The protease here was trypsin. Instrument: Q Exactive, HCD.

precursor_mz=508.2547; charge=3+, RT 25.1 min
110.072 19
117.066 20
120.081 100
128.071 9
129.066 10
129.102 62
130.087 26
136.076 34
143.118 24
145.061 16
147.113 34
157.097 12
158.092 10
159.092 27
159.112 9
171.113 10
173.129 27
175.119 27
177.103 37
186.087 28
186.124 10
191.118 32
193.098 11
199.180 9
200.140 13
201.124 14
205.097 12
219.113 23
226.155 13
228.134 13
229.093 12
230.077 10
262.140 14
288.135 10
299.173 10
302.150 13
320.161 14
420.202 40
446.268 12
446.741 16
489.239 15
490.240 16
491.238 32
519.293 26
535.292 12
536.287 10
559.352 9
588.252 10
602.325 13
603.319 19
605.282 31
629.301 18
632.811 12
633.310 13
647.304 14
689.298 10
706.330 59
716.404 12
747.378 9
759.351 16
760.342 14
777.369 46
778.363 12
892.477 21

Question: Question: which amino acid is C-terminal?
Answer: Residue: arginine (R).

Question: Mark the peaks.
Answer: 120.08 immonium F; 706.33 y7; 777.37 y8; 420.20 y4; 191.12 a2; 491.24 y5; 605.28 y6; 186.09 AGG internal; 175.12 y1; 219.11 b2; 629.30 b7-H2O; 759.35 y8-H2O; 320.16 b3; 760.34 y8-NH3; 302.15 b3-H2O; 229.09 GGN internal; 588.25 y6-NH3; 689.30 y7-NH3; 158.09 y1-NH3

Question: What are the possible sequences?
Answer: FATVGGNVATNAGGMR, secure

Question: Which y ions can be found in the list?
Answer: y1, y4, y5, y6, y7 and y8.